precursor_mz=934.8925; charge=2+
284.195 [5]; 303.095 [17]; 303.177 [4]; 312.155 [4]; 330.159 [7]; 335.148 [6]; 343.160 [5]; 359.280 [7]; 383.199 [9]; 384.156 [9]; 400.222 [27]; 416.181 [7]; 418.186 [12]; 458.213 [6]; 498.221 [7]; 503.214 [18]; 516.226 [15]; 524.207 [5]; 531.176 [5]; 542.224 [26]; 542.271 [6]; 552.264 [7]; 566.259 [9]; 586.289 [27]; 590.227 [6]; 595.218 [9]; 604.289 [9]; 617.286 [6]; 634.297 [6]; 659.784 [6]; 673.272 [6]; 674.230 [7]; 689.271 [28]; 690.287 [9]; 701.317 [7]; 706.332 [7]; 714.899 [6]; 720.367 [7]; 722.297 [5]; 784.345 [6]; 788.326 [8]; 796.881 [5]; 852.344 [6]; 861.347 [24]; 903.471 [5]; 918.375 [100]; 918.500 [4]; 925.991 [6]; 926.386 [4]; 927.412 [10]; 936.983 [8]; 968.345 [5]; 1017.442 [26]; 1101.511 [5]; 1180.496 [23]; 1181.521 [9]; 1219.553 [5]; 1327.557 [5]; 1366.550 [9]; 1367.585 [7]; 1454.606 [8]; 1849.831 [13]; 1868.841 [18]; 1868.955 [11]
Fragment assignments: y2 = 303.177, y3 = 400.222, y5 = 586.289, y6 = 701.317, y7 = 861.347, y8 = 918.375, y9 = 1017.442, y10 = 1180.496, y12 = 1366.550, b2 = 303.095, b3 = 416.181, b4 = 503.214, b6 = 689.271, b7 = 852.344, y3-17 = 383.199, b5-18 = 542.224, parent-17^2 = 926.386
Leading candidate: [Acetyl]-MELSGEYVGC[Carbamidomethyl]DGEPQR [firm]
Mods: acetylation on the N-terminus and carbamidomethylation on C10 | Elemental formula: C76H117N21O30S2 | Calculated monoisotopic mass: 1867.7717 Da | Precursor error: -0.7 ppm | Intensity explained: 52% | Backbone bonds with an ion: 11 of 15 | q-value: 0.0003 | Precursor neutral mass: 1867.770 Da | Order taken from the database: M1-E2, G5-E6, G12-E13, Q15-R16

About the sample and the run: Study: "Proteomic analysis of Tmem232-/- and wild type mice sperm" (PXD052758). The origin of the sample is Mus musculus. Sample conditions: material: sperm from caudal epididymis; time: 8 weeks old; multiplexed genotypes: Tmem232 knockout and wild type. Proteins were cut into peptides with trypsin. MS instrument: timsTOF Pro. Peaks come from MaxQuant's processed lists, in which most multiply charged fragments are given as 1+.